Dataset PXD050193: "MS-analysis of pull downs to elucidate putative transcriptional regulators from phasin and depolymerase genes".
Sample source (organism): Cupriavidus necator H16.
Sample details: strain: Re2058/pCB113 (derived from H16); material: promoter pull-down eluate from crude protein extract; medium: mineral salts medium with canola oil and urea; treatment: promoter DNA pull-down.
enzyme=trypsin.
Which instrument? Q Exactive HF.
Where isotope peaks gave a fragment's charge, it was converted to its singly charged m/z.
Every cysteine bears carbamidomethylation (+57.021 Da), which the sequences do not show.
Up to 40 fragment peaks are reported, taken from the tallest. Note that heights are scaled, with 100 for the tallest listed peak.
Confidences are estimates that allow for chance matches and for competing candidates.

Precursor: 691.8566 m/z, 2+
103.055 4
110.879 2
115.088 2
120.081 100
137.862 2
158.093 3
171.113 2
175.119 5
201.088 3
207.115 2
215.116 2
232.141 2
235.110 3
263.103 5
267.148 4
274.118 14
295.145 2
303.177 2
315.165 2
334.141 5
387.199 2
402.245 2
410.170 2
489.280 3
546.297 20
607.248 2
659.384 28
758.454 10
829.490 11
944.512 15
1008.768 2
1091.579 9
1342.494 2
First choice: GSFFDAVIGSVAGR [99%]
Modified residues: none | Elemental formula: C62H95N17O19 | Mass error: -0.3 ppm | Bonds covered: 11 of 13 | Observed mass: 1381.699 Da | Order taken from the database: G1-F3
Matched peaks: 120.081 -> F immonium, 659.384 -> y7+, 546.297 -> y6+, 944.512 -> y10+, 274.118 -> b3-H2O+, 829.490 -> y9+, 758.454 -> y8+, 1091.579 -> y11+, 175.119 -> y1+, 263.103 -> FD internal, 334.141 -> FDA internal, 267.148 -> FF-CO internal, 489.280 -> y5+, 158.093 -> y1-NH3+, 235.110 -> SF internal, 607.248 -> b6-H2O+, 303.177 -> y3+, 402.245 -> y4+, 232.141 -> y2+, 410.170 -> FFD internal, 295.145 -> FF internal, 207.115 -> SF-CO internal, 215.116 -> y2-NH3+, 315.165 -> GSVA internal, 171.113 -> AV internal